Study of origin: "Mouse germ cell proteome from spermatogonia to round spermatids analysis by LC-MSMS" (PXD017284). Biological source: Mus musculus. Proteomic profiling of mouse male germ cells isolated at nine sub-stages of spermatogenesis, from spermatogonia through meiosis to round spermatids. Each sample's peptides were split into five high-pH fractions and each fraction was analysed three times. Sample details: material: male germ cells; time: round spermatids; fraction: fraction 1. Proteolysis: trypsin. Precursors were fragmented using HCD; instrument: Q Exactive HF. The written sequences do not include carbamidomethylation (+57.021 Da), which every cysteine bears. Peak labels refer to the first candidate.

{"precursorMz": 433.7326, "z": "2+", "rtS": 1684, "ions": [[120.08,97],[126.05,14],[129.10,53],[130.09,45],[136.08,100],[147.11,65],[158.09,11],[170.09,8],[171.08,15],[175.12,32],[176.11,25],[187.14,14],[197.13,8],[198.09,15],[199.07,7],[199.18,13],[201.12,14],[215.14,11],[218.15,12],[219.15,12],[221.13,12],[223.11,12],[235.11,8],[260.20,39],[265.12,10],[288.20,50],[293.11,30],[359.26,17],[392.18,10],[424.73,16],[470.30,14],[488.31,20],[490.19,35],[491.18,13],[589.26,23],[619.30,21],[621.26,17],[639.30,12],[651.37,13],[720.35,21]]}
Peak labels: y1 at 147.11, y2 at 260.20, y3 at 359.26, y4 at 488.31, y5 at 651.37, b6 at 720.35, y1-H2O at 129.10, y1-NH3 at 130.09, y4-H2O at 470.30, b2-H2O at 198.09, b2-NH3 at 199.07, b4-H2O at 490.19, b5-H2O at 589.26, prec-H2O^2 at 424.73, YE-CO internal at 265.12, YE internal at 293.11, YEV internal at 392.18, immonium Y at 136.08
Suggested sequence: QSYEVLK
Confidence in the match: 99%
Mods: none; Elemental formula: C39H63N9O13; Mass error: -4.5 ppm; Bonds covered: 5 of 6; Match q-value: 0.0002; From protein: ATP-dependent RNA helicase TDRD9 (Tdrd9, Q14BI7); Species: Mus musculus